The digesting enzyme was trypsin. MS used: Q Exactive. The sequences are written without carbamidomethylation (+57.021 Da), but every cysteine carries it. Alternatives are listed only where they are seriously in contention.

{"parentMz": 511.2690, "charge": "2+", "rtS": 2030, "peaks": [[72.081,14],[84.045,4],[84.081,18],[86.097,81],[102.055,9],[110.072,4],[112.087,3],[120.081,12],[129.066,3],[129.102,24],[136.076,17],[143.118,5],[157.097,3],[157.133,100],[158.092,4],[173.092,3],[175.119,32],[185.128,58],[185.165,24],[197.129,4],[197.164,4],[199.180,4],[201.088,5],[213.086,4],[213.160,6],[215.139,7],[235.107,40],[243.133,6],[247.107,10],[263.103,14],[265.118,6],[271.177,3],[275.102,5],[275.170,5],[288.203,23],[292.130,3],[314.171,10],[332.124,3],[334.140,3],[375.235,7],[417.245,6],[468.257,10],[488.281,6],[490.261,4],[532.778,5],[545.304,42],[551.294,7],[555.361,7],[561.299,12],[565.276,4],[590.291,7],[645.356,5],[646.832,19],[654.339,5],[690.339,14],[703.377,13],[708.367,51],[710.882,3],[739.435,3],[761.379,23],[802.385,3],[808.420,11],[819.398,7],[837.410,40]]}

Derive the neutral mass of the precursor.
From (m/z − 1.00728) × 2 we get 1020.523 Da.

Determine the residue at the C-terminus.
Arginine, i.e. R.

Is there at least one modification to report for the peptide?
No, nothing to report.

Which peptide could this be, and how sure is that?
ALEYGAELR
Assignment confidence: 99%
Also possible: none

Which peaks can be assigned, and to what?
mz,ion
84.045,immonium E-H2O
86.097,immonium L/I
102.055,immonium E
112.087,immonium R-NH3
129.066,int(GA)
136.076,immonium Y
157.133,a2
158.092,y1-NH3
173.092,int(AE-CO)
175.119,y1
185.128,b2
201.088,int(AE)
215.139,int(LE-CO)
243.133,int(LE)
271.177,y2-NH3
288.203,y2
292.130,int(YGA)
314.171,b3
417.245,y3
488.281,y4
545.304,y5
708.367,y6
819.398,y7-H2O
837.410,y7

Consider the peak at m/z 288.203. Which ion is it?
The ion observed at m/z 288.203 is y2. It represents the last 2 residues (LR), charge 1+.

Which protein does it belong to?
ABC transporter ATP-binding protein (FRAAL1581, Q0RQD9), residues 366 to 374.

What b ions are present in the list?
b2 and b3.

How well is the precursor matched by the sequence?
Calculated m/z: 511.2693; error: -0.6 ppm.